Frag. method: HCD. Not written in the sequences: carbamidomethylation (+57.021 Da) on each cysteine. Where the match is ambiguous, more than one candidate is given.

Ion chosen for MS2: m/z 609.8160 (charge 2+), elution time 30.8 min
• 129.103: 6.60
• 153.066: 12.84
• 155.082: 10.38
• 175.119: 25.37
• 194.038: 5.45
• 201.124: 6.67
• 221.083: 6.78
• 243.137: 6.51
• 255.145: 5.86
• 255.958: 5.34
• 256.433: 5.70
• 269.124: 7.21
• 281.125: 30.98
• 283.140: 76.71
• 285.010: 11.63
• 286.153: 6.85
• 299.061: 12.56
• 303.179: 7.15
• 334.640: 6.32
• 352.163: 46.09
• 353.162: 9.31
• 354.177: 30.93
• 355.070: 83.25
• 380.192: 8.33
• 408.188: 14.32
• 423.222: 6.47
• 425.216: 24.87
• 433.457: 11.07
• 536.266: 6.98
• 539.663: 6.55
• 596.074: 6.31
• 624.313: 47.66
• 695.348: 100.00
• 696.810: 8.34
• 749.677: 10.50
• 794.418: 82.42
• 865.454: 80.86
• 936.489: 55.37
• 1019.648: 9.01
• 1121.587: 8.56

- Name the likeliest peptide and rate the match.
  PGQAAVASAYQR
ID confidence: 99%

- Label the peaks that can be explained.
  [(155.082, "b2+"), (175.119, "y1+"), (255.145, "a3+"), (283.140, "b3+"), (286.153, "y2-NH3+"), (303.179, "y2+"), (354.177, "b4+"), (408.188, "b5-NH3+"), (425.216, "b5+"), (624.313, "y5+"), (695.348, "y6+"), (794.418, "y7+"), (865.454, "y8+"), (936.489, "y9+")]